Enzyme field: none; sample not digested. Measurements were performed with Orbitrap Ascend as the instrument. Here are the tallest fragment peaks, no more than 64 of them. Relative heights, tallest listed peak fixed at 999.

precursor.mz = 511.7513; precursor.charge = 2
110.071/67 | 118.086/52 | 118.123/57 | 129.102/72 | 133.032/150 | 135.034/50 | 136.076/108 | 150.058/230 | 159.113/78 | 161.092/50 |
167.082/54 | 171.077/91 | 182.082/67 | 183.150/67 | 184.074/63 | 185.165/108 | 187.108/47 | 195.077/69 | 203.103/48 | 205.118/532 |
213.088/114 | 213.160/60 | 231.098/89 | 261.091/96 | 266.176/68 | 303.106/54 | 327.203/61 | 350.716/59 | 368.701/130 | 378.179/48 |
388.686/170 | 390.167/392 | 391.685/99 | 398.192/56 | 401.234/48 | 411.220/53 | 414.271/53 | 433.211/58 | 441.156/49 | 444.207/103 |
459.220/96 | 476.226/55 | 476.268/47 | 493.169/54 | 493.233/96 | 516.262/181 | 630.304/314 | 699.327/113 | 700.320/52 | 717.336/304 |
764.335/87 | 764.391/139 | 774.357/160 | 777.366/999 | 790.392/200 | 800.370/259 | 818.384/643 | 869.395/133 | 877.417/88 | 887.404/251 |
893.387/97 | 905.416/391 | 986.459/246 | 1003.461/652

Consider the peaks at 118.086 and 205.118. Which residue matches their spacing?
Taking the difference yields 87.032, in agreement with serine (S), residue mass 87.032.

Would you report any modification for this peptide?
No, none.

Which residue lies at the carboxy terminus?
V (valine).

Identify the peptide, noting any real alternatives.
RLMDNSTSV - very strong

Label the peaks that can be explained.
y1 118.086
y2 205.118
b3 401.234
b4 516.262
b5 630.304
b6 717.336
b7 818.384
b8 905.416
y2-H2O 187.108
b6-H2O 699.327
b7-H2O 800.370
b8-H2O 887.404
b8-H2O(2+) 444.207
a7 790.392
a8 877.417

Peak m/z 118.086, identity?
m/z 118.086: y1, the last residue (V), charge 1+.

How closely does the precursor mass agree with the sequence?
m/z (calc) = 511.7504; error = +1.8 ppm.

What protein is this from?
Nipped-B-like protein (NIPBL, Q6KC79), residues 1819 to 1827.